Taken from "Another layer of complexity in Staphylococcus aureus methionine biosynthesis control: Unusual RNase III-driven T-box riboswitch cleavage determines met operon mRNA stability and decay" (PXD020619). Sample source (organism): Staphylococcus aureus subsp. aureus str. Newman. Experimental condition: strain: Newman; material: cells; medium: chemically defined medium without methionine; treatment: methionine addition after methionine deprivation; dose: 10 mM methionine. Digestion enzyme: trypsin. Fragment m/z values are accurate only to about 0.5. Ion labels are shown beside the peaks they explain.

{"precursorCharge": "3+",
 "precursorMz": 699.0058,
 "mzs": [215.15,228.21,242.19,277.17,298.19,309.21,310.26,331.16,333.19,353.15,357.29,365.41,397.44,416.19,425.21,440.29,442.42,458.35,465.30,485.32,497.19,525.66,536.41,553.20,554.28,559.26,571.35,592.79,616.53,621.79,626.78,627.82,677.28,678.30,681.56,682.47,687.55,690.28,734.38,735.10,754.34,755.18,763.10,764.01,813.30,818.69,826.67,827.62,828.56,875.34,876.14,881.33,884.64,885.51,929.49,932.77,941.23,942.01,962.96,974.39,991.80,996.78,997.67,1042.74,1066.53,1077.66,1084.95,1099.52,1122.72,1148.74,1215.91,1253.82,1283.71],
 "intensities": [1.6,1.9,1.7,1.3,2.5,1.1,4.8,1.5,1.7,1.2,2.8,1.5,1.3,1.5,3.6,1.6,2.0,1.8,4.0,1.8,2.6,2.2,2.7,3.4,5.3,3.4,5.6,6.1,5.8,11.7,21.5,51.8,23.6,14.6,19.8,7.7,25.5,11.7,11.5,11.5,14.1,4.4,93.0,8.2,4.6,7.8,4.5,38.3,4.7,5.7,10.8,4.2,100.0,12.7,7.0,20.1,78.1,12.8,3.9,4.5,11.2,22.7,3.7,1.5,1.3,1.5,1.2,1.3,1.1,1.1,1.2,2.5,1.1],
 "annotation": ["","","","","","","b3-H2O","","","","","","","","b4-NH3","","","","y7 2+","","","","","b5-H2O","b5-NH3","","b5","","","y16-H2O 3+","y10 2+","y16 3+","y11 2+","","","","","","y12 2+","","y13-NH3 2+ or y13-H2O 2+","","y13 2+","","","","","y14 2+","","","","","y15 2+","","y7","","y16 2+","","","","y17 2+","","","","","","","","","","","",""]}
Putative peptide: LTLNEGNTPLIHC[Carbamidomethyl]ENM[Oxidation]SK[Label:13C(6)15N(2)] (probable)
Molecular formula: C80[13C]6H143N23[15N]2O31S2; Bonds covered: 9 of 17; Organism: Staphylococcus aureus; Measured neutral mass: 2093.996 Da